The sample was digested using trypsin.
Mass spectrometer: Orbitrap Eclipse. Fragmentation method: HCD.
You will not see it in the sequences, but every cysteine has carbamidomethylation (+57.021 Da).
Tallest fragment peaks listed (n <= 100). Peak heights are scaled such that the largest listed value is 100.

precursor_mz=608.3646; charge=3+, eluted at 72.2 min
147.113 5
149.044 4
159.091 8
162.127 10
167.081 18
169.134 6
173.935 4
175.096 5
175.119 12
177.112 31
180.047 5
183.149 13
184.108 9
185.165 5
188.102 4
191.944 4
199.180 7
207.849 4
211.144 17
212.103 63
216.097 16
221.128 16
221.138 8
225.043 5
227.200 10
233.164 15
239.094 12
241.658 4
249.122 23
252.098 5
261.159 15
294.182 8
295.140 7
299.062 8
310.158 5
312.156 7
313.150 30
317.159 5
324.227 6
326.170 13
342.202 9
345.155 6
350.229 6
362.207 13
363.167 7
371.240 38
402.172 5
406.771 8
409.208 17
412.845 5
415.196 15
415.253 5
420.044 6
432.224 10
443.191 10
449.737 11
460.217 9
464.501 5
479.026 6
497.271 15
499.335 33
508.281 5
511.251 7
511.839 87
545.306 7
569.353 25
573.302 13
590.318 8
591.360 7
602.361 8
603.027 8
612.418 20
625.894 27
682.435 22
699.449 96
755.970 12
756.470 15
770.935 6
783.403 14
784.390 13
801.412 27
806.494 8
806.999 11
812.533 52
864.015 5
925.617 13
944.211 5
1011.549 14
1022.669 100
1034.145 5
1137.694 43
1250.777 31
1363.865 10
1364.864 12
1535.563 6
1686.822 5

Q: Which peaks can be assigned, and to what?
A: 175.119 is y1 | 183.149 is internal PL-CO | 184.108 is a2 | 188.102 is internal NT-CO | 211.144 is internal PL | 212.103 is b2 | 216.097 is internal NT | 221.128 is internal TF-CO | 233.164 is internal FL-CO | 241.658 is y4-NH3++ | 249.122 is internal TF | 261.159 is internal FL | 295.140 is b3-H2O | 313.150 is b3 | 324.227 is internal PLL | 326.170 is internal LDP | 342.202 is internal LLD | 345.155 is internal NTF-H2O | 350.229 is y6++ | 362.207 is internal TFL | 363.167 is internal NTF | 371.240 is y3 | 406.771 is y7++ | 432.224 is a4 | 443.191 is b4-NH3 | 460.217 is b4 | 499.335 is y4 | 511.839 is y9++ | 545.306 is a5 | 569.353 is y10++ | 573.302 is b5 | 602.361 is prec-H2O+++ | 612.418 is y5 | 625.894 is y11++ | 682.435 is y12++ | 699.449 is y6 | 755.970 is y13++ | 756.470 is y13++ isotope | 783.403 is b7-H2O | 784.390 is b7-NH3 | 801.412 is b7 | 806.494 is y14++ | 806.999 is y14++ isotope | 812.533 is y7 | 925.617 is y8 | 1011.549 is b9 | 1022.669 is y9 | 1137.694 is y10 | 1250.777 is y11 | 1363.865 is y12 | 1364.864 is y12 isotope

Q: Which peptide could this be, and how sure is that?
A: PNTFLLDPLLSLKPVR
Conf.: confident

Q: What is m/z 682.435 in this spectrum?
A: m/z 682.435 corresponds to y12++, i.e. the last 12 residues (LLDPLLSLKPVR), charge 2+.

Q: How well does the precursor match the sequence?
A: The expected m/z is 608.3645, making the error +0.2 ppm.